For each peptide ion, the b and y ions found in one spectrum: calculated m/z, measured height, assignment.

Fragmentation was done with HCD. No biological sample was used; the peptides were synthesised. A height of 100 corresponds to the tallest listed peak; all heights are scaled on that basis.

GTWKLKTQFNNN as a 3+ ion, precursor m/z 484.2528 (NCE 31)
Mz 133.061 Int 100 y1 / Mz 159.076 Int 49 b2 / Mz 247.104 Int 9 y2 / Mz 345.156 Int 6 b3 / Mz 472.272 Int 19 b8++ /
Mz 473.251 Int 15 b4 / Mz 545.806 Int 21 b9++ / Mz 586.335 Int 28 b5 / Mz 602.827 Int 33 b10++ / Mz 659.849 Int 23 b11++ /
Mz 714.430 Int 7 b6 / Mz 943.536 Int 5 b8

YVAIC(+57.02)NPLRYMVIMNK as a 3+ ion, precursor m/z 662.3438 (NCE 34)
Mz 147.113 Int 91 y1 / Mz 261.156 Int 72 y2 / Mz 263.139 Int 65 b2 / Mz 334.176 Int 39 b3 / Mz 392.196 Int 43 y3 /
Mz 505.280 Int 21 y4 / Mz 769.886 Int 31 y12++ / Mz 826.428 Int 21 y13++ / Mz 861.946 Int 100 y14++

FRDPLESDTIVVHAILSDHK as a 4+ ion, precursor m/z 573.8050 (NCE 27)
Mz 147.113 Int 20 y1 / Mz 258.632 Int 6 b4++ / Mz 284.172 Int 29 y2 / Mz 315.174 Int 6 b5++ / Mz 379.695 Int 33 b6++ /
Mz 419.204 Int 22 b3 / Mz 423.211 Int 13 b7++ / Mz 460.751 Int 20 y8++ / Mz 480.725 Int 8 b8++ / Mz 486.231 Int 7 y4 /
Mz 510.285 Int 17 y9++ / Mz 516.257 Int 61 b4 / Mz 531.249 Int 13 b9++ / Mz 555.293 Int 67 y15+++ / Mz 565.302 Int 27 b15+++ /
Mz 599.315 Int 14 y5 / Mz 616.362 Int 57 y11++ / Mz 629.341 Int 73 b5 / Mz 666.885 Int 60 y12++ / Mz 670.349 Int 15 b18+++ /
Mz 712.399 Int 7 y6 / Mz 724.399 Int 47 y13++ / Mz 755.388 Int 7 b13++ / Mz 758.383 Int 62 b6 / Mz 767.915 Int 100 y14++ /
Mz 783.436 Int 14 y7 / Mz 832.436 Int 70 y15++ / Mz 845.415 Int 7 b7 / Mz 960.442 Int 10 b8 / Mz 1019.563 Int 6 y9 /
Mz 1118.632 Int 8 y10

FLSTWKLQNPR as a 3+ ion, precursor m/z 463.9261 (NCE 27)
Mz 175.119 Int 1 y1 / Mz 261.160 Int 13 b2 / Mz 272.172 Int 4 y2 / Mz 348.192 Int 1 b3 / Mz 378.230 Int 7 y6++ /
Mz 386.215 Int 5 y3 / Mz 471.269 Int 15 y7++ / Mz 514.273 Int 11 y4 / Mz 521.793 Int 9 y8++ / Mz 565.309 Int 100 y9++ /
Mz 621.851 Int 18 y10++ / Mz 627.357 Int 24 y5 / Mz 755.452 Int 12 y6 / Mz 941.532 Int 4 y7 / Mz 1042.579 Int 1 y8

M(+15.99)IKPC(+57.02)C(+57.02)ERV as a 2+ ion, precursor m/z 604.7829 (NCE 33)
Mz 261.127 Int 5 b2 / Mz 410.676 Int 7 y6++ / Mz 474.723 Int 19 y7++ / Mz 546.243 Int 5 b8++ / Mz 820.344 Int 100 y6 /
Mz 948.439 Int 18 y7